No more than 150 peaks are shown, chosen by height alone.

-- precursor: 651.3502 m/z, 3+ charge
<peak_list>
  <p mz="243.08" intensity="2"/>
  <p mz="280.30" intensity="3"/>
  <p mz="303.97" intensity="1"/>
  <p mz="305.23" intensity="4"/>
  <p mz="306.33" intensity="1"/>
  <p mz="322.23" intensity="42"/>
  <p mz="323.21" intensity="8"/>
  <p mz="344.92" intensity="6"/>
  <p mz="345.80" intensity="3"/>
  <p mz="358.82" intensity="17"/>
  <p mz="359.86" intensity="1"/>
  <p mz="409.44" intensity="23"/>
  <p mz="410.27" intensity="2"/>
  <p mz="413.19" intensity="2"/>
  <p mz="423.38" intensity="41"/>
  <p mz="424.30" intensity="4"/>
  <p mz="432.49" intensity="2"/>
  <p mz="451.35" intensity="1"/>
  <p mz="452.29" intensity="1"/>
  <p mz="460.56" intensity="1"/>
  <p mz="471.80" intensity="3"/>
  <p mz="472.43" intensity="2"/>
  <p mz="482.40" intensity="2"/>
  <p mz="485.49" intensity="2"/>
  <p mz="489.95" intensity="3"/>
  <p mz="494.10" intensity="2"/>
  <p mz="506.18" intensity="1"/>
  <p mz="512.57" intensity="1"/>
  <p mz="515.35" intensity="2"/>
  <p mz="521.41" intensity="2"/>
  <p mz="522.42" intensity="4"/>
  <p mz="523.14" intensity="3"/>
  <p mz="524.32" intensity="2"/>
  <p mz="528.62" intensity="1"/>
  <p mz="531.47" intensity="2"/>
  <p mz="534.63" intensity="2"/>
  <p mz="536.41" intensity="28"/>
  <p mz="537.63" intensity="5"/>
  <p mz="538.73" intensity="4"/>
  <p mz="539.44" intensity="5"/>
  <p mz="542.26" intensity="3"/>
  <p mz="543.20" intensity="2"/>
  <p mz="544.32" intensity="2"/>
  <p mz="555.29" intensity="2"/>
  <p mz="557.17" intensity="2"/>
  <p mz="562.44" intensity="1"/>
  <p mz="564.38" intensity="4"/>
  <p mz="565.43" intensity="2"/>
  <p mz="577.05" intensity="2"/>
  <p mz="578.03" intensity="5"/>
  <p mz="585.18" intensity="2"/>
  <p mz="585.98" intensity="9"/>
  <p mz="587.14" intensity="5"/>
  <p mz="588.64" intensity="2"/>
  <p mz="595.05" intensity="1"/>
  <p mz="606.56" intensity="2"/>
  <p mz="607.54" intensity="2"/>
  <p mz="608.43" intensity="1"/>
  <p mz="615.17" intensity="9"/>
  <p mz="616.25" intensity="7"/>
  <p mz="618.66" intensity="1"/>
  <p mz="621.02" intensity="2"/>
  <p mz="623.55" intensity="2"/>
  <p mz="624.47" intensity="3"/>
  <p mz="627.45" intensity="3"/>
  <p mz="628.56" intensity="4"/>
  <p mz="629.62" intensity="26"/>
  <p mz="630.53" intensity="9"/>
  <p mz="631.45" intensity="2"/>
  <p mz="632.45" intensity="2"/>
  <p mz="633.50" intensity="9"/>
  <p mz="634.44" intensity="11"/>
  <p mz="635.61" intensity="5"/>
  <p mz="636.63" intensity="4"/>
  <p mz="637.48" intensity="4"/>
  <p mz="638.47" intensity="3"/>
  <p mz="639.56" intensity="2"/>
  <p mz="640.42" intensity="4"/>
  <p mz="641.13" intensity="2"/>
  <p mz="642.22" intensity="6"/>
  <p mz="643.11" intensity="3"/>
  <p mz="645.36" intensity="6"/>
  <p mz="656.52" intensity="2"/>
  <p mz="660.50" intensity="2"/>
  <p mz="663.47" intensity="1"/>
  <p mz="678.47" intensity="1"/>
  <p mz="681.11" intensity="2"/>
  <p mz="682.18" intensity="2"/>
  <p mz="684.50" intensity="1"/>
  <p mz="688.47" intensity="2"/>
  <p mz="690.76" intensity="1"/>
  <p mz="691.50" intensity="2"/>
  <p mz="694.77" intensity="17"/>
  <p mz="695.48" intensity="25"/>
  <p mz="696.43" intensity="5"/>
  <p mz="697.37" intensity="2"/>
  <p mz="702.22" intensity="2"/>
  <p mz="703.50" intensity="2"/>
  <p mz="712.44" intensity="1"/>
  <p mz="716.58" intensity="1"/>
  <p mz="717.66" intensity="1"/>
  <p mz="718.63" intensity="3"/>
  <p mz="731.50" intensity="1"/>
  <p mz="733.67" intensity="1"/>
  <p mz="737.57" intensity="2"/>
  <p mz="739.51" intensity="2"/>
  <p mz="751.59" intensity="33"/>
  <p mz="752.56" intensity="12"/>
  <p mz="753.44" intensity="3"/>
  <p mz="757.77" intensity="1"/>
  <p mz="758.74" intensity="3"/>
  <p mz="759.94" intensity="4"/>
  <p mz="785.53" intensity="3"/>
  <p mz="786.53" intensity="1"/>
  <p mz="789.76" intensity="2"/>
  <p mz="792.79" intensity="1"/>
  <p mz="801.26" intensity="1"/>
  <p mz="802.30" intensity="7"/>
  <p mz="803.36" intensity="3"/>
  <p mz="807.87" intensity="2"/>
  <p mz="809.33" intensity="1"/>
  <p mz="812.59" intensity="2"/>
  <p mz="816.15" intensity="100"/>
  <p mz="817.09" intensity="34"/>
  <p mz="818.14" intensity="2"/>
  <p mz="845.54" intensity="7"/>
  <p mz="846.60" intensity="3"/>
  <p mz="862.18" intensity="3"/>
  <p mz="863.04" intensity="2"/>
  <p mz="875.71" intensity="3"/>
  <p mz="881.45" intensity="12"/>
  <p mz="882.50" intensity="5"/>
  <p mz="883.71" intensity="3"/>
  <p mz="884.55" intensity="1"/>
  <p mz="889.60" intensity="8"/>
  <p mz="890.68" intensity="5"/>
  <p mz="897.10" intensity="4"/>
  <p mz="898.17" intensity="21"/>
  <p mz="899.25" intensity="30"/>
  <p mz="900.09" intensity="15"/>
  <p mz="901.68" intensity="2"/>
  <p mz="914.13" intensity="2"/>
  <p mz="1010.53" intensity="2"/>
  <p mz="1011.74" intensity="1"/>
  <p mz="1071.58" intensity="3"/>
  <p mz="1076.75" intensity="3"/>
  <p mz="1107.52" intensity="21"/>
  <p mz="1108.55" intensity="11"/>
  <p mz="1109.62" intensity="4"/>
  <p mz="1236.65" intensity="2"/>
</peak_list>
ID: [+229.1629]-K[+229.1629]EEPEWMLEFR (prob. 0.99)
PTMs: a TMT 6/10/11-plex tag on the N-terminus and a TMT 6/10/11-plex tag on K1; Formula: C84[13C]8H140N18[15N]2O24S; Mass error: +0.4 ppm; Matched intensity: 42%; Cleavages seen: 7 of 10; Source protein: Iron-regulated ABC transporter membrane component SufB (Synpcc7942_1735, Q31MF4); Position in protein: 42-52; Precursor neutral mass: 1951.029 Da
Peak identities: 322.23 y2 | 564.38 y4 | 881.45 y6 | 1107.52 y8 | 358.82 b2²⁺ | 845.54 b3 | 423.38 b3²⁺ | 1071.58 b5 | 536.41 b5²⁺ | 629.62 b6²⁺ | 694.77 b7²⁺ | 751.59 b8²⁺ | 816.15 b9²⁺ | 565.43 y4+i | 846.60 b3+i | 882.50 y6+i | 1108.55 y8+i

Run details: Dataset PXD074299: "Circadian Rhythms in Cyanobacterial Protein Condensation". Organism(s): Synechococcus elongatus PCC 7942 = FACHB-805. Sample conditions: strain: PCC 7942; time: dawn; extract: insoluble pellet fraction. Protein cleavage by trypsin. Spectra were acquired by CID fragmentation; the instrument was Orbitrap Fusion Lumos. Fragments were measured at unit resolution, so match them within 0.5 m/z.